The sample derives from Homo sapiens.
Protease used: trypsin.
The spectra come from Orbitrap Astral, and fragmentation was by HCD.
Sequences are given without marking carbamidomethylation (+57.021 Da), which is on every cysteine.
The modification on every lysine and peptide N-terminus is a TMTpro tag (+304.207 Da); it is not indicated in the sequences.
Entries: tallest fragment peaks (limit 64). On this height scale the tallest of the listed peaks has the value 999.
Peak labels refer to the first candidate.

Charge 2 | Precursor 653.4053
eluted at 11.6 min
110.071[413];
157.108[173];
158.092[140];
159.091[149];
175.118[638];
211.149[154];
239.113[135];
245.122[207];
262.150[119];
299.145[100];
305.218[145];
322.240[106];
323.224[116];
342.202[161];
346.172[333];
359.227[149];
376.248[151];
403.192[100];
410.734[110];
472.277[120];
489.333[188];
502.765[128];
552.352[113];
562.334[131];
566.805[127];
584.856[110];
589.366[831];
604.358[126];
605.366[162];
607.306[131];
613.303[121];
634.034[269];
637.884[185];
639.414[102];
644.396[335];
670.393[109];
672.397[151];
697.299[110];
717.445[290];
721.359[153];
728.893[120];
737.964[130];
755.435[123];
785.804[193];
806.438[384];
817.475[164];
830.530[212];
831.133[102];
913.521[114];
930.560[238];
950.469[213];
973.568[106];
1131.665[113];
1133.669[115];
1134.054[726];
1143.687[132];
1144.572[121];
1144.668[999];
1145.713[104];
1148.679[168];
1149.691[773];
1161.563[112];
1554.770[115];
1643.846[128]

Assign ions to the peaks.
y(1) +R 175.12, y(2) +S 262.15, y(5) +IIT 589.37, y(7) +LD 817.48, y(8) +I 930.56, b(1) +A 376.25, b(2) +I 489.33, b(4) +LD 717.45, b(5) +I 830.53, y(1)-H2O 157.11, y(1)-NH3 158.09, y(2)-NH3 245.12, y(3)-NH3 346.17, precursor-H2O++ 644.40, internal ILD 342.20

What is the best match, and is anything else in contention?
AILDIITSR
Probability: 0.99

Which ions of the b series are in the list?
b1, b2, b4 and b5.

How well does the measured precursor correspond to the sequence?
The m/z calculates to 653.4067, so the error is -2.1 ppm.

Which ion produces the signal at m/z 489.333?
m/z 489.333 = b(2); the first 2 residues (AI), charge 1+.

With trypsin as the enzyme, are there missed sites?
The peptide contains none.